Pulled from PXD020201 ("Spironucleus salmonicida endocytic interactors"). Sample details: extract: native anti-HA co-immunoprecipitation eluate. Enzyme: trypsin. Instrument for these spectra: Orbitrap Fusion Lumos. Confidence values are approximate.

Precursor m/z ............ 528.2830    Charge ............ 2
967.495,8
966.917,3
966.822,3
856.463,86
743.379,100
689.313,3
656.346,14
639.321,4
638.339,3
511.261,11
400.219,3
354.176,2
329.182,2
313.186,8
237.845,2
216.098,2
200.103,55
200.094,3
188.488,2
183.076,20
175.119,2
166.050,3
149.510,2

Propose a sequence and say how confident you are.
AQISQPQQR - near certain

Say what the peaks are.
175.119: y1
183.076: b2-NH3
200.103: b2
216.098: int SQ
313.186: b3
329.182: int QIS
354.176: int QPQ
400.219: b4
511.261: y4-NH3
639.321: y5-NH3
656.346: y5
743.379: y6
856.463: y7
967.495: y8-NH3

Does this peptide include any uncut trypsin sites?
None present.

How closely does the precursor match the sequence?
The deviation from the calculated m/z of 528.2833 is -0.5 ppm.

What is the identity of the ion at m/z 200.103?
Peak m/z 200.103 -> b2: the first 2 residues (AQ), charge 1+.